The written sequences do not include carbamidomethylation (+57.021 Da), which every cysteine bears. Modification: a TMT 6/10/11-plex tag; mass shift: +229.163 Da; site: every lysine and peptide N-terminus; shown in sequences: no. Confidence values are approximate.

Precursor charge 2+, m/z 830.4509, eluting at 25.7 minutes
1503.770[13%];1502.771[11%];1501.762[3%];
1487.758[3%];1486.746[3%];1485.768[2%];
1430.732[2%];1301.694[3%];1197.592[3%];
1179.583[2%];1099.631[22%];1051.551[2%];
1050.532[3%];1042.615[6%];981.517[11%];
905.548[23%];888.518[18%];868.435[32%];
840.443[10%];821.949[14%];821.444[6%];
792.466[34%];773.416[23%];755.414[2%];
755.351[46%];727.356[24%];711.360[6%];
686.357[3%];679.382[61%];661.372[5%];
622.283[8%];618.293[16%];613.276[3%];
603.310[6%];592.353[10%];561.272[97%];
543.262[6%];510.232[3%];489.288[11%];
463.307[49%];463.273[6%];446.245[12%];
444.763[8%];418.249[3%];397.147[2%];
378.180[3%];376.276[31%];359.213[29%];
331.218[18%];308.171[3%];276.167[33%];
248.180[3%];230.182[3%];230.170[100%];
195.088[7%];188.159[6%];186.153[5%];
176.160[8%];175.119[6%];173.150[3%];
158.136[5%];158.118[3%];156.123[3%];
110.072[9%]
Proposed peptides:
1. ESN(deam)GHLISESK: 99%
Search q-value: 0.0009
Source protein: Starch-binding domain-containing protein 1 (Stbd1, Q8C7E7)
Precursor neutral mass: 1658.887 Da
Stretches of unproven order: none
Assigned peaks: 376.276 y(1); 463.307 y(2); 592.353 y(3); 679.382 y(4); 792.466 y(5); 905.548 y(6); 1042.615 y(7); 1099.631 y(8); 1301.694 y(10); 359.213 b(1); 446.245 b(2); 561.272 b(3); 618.293 b(4); 755.351 b(5); 378.180 b(5)++; 868.435 b(6); 981.517 b(7); 1197.592 b(9); 661.372 y(4)-H2O; 888.518 y(6)-NH3; 444.763 y(6)-NH3++; 543.262 b(3)-H2O; 1050.532 b(8)-H2O; 1179.583 b(9)-H2O; 331.218 a(1); 418.249 a(2); 727.356 a(5); 840.443 a(6); 821.444 precursor-H2O++; 195.088 int GH; 308.171 int GHL; 397.147 int SN(deam)GH; 110.072 imm. H; 230.170 cleaved tag

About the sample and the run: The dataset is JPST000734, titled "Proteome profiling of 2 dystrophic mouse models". Sample source (organism): Mus musculus. The sample: strain: C57BL/6 background; material: tibialis anterior muscle; health: mixed: healthy and Duchenne muscular dystrophy models; multiplexed genotypes: wild type, mdx, mdx52 (3 mice each); fraction: IEF fraction 53. Digestion of the proteins employed trypsin. The measurements used Q Exactive as the mass spectrometer and HCD for fragmentation.